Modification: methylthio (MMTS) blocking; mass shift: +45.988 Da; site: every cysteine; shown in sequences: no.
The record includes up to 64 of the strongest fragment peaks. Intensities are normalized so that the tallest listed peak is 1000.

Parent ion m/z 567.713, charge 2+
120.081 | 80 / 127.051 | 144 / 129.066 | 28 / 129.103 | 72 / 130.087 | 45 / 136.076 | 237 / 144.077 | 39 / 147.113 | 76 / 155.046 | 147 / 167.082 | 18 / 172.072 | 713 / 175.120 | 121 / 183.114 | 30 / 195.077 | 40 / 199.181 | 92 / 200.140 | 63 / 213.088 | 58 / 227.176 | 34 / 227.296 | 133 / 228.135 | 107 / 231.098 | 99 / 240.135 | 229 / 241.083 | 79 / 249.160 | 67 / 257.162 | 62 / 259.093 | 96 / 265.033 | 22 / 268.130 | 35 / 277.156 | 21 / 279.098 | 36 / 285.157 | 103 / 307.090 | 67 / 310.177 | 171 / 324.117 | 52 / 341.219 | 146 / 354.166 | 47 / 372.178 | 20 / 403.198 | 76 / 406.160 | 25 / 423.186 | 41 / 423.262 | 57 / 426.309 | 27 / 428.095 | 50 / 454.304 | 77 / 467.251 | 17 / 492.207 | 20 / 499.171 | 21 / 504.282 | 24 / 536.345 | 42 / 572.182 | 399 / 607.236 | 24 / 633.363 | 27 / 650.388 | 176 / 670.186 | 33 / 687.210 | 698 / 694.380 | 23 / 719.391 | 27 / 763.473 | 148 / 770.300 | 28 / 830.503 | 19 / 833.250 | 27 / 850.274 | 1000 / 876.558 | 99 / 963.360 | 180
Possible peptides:
1. GNIYDCVCR - 99%
Molecular formula: C44H71N13O14S4; Monoisotopic mass: 1133.4126 Da; Explained intensity: 62%; Measured neutral mass: 1133.411 Da
What each peak is:
imm(Y): 136.076
a2: 144.077
b2-NH3: 155.046
b2: 172.072
y1: 175.120
int(NI-CO): 200.140
int(NI): 228.135
int(IY-CO): 249.160
a3: 257.162
int(DC): 265.033
b3-NH3: 268.130
int(IY): 277.156
int(YD): 279.098
b3: 285.157
y2-NH3: 307.090
y2: 324.117
y3-NH3: 406.160
y3: 423.186
int(YDC): 428.095
y4: 572.182
y5-NH3: 670.186
y5: 687.210
y6-NH3: 833.250
y6: 850.274
y7: 963.360

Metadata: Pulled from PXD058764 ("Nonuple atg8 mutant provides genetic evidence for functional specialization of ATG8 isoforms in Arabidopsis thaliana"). The sample is from Arabidopsis thaliana. Sample conditions: strain: Col-0; material: seedlings, 7-day-old; extract: streptavidin pull-down of biotinylated proteins, on-bead trypsin digest. Digest: trypsin. Run on Orbitrap Exploris 480, fragmented with HCD.